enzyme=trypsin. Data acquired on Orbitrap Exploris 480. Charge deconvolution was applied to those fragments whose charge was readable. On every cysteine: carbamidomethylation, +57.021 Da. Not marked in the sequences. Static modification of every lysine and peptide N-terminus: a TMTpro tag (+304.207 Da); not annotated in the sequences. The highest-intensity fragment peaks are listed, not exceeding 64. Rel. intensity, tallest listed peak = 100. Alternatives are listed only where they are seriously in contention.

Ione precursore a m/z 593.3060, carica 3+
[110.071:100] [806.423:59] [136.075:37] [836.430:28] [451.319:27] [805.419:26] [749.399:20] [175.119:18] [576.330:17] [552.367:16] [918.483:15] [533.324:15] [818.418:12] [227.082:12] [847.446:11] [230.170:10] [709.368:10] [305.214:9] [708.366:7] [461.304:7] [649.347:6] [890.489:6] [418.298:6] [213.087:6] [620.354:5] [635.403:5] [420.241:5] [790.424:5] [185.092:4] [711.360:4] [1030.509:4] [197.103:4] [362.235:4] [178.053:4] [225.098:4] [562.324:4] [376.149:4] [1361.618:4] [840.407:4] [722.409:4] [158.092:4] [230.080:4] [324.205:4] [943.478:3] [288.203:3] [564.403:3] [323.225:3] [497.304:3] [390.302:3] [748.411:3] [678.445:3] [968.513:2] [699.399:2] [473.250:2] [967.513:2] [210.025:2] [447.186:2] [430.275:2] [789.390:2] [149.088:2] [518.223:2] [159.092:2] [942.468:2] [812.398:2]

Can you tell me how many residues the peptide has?
It contains 13 residues.

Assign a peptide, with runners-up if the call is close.
1) IDSESHPDYAALR (confidence 99%)

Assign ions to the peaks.
110.071 = Imm-H, 136.075 = Imm-Y, 836.430 = b5, 805.419 = y7, 749.399 = b4, 175.119 = y1, 533.324 = b2, 818.418 = b5-H2O, 305.214 = tag ion, 708.366 = y6, 418.298 = b1, 213.087 = internal PD, 620.354 = b3, 185.092 = internal PD-CO, 197.103 = internal SH-CO, 225.098 = internal SH, 376.149 = internal PDY, 158.092 = y1-NH3, 288.203 = y2, 390.302 = a1, 447.186 = internal PDYA, 430.275 = y4, 518.223 = internal PDYAA